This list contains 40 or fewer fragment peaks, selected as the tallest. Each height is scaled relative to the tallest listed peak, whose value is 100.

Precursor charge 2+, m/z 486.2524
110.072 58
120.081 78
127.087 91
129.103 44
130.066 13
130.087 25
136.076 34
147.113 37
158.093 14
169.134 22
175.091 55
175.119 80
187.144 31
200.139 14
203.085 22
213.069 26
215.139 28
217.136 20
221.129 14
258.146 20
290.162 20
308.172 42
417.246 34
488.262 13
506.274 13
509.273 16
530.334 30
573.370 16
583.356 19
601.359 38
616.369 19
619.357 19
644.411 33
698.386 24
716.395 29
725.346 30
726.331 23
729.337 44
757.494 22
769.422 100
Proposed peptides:
* AMAD[-18.0106]ALLER, probability 85%
* other, probability 15%
Modified residues: dehydration on D4; Explained intensity: 32%; From protein: Serine hydroxymethyltransferase, mitochondrial (SHMT2, P34897); Location: 360-368; Order taken from the database: A1-M2, L7-E8
Ions assigned: 769.422 -> y_7, 175.119 -> y_1, 175.091 -> a_2, 601.359 -> y_5, 417.246 -> y_3, 530.334 -> y_4, 698.386 -> y_6, 203.085 -> b_2, 583.356 -> y_5-H2O, 158.093 -> y_1-NH3

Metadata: The sample comes from Homo sapiens. Recorded for this sample: strain: HEK293T; material: cells; treatment: bait: NME4. Protein cleavage by trypsin. Spectra from Q Exactive HF, fragmentation method HCD.